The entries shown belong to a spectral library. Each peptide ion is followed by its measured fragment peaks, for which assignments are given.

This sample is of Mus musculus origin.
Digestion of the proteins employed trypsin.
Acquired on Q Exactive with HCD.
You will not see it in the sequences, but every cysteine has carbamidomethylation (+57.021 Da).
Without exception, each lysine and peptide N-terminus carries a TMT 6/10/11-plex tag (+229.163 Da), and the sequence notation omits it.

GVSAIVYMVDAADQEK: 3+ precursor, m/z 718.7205
<peaks>
[104.053,22] immonium M
[136.075,100] immonium Y
[159.076,4] int. SA
[187.071,6] int. DA
[203.121,6]
[215.102,6] int. VD
[219.112,6]
[230.170,27] whole tag
[248.180,5]
[258.108,4] int. QE
[267.115,10] int. YM-CO
[286.139,5] int. VDA
[295.110,7] int. YM
[329.209,7]
[346.142,7] int. MVD
[376.275,36] y1
[378.743,17]
[386.259,5] b2
[460.275,8]
[473.291,7] b3
[505.317,21] y2
[516.333,4] a4
[544.328,38] b4
[616.348,14] y3-NH3
[619.400,3]
[629.416,7] a5
[633.375,21] y3
[656.408,3]
[657.411,75] b5
[728.484,4] a6
[748.402,21] y4
[755.476,4]
[756.479,91] b6
[819.438,16] y5
[890.475,9] y6
[891.547,3] a7
[919.542,36] b7
[1005.502,12] y7
[1050.582,8] b8
[1104.570,5] y8
</peaks>
Conf.: almost certain

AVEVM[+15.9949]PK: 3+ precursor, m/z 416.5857
<peaks>
[101.071,11]
[102.055,11] immonium E
[110.071,99]
[112.087,9]
[120.081,11]
[132.102,10]
[136.075,14]
[136.661,7]
[165.376,7]
[175.119,25]
[197.128,10]
[230.170,75] whole tag
[237.167,14] y2^2
[243.133,8]
[248.180,71]
[287.191,8]
[301.206,14] b1
[302.244,11]
[337.527,8]
[358.228,39]
[359.211,13]
[376.275,51] y1
[388.238,19]
[393.233,11]
[400.275,23] b2
[457.296,16]
[458.080,8]
[473.328,84] y2
[489.358,12]
[501.321,11] a3
[506.316,7]
[529.317,100] b3
[572.322,21]
[582.381,8]
[600.391,9] a4
[628.386,35] b4
[659.865,7]
[661.084,7]
[661.507,9]
[1030.667,7]
</peaks>
Conf.: almost certain

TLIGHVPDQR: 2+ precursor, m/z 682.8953
<peaks>
[110.071,9] immonium H
[157.108,4] y1-H2O
[158.092,3] y1-NH3
[173.149,3]
[175.119,14] y1
[176.159,3]
[230.170,20] whole tag
[248.180,4]
[268.140,4]
[285.166,5] y2-H2O
[286.150,12] y2-NH3
[287.191,4]
[294.156,4] int. GHV
[303.177,100] y2
[303.222,6] a1
[331.217,17] b1
[341.145,4] int. PDQ
[376.236,5] b5^2
[416.306,4] a2
[444.301,21] b2
[498.230,8] y4-NH3
[515.257,11] y4
[529.389,3] a3
[557.385,14] b3
[614.406,17] b4
[661.491,3]
[723.470,11] a5
[751.464,28] b5
[808.404,10] y7
[822.536,5] a6
[850.533,13] b6
[921.488,6] y8
[1033.907,3]
[1034.572,5] y9
[1062.611,9] b8
[1135.621,4]
[1206.657,5]
[1207.657,8]
[1209.667,7]
[1210.664,8]
</peaks>
Conf.: almost certain

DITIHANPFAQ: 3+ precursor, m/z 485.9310
<peaks>
[101.071,7] immonium Q
[110.071,100] immonium H
[120.081,22] immonium F
[136.075,9]
[147.076,43] y1
[173.149,6]
[175.118,6]
[175.156,5]
[188.159,6]
[201.087,6] y2-NH3
[217.133,10]
[218.113,8] y2
[230.170,60] whole tag
[248.180,44]
[303.222,8]
[331.217,23]
[365.238,5]
[376.275,21]
[405.239,47] b5^2
[416.306,6]
[428.260,8]
[440.757,23] b6^2
[444.301,17]
[458.282,8] b2
[475.268,9]
[483.781,11]
[497.778,45] b7^2
[506.814,63]
[546.305,7] b8^2
[559.327,19] b3
[563.356,16]
[649.398,7]
[649.898,14]
[650.903,15]
[654.401,7] b4-H2O
[672.411,46] b4
[855.496,10]
[857.504,7]
[858.502,10]
[1012.619,12]
</peaks>
Conf.: almost certain